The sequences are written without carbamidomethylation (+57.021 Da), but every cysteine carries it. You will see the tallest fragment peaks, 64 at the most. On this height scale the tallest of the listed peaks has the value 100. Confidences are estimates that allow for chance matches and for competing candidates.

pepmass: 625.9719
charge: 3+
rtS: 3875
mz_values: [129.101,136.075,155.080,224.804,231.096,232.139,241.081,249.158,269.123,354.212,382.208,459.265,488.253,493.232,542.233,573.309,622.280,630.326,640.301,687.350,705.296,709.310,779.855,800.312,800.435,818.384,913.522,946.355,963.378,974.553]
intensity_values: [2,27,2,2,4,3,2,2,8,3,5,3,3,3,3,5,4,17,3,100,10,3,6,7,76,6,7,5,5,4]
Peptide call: EEPGNICYIIGGNNIGR
Confidence: 50%
Alternatives: EEPGNLCYIIGGNNIGR, 50%
The I/L forms fit the peaks equally well.
Peak identities, taking the likeliest candidate: {"136.075": "Y immonium", "155.080": "internal-PG", "231.096": "a2", "232.139": "y2", "241.081": "b2-18", "269.123": "internal-PGN", "382.208": "internal-PGNI", "459.265": "y4", "542.233": "internal-PGNIC", "573.309": "y5", "622.280": "b6-18", "630.326": "y6", "640.301": "b6", "687.350": "y7", "705.296": "internal-PGNICY", "800.312": "b7", "800.435": "y8", "913.522": "y9", "946.355": "b8-17", "963.378": "b8"}

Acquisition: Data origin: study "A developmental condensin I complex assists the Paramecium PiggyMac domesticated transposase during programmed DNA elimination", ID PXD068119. The sample was prepared from Paramecium tetraurelia. The protease used was trypsin. Recorded on timsTOF Pro 2.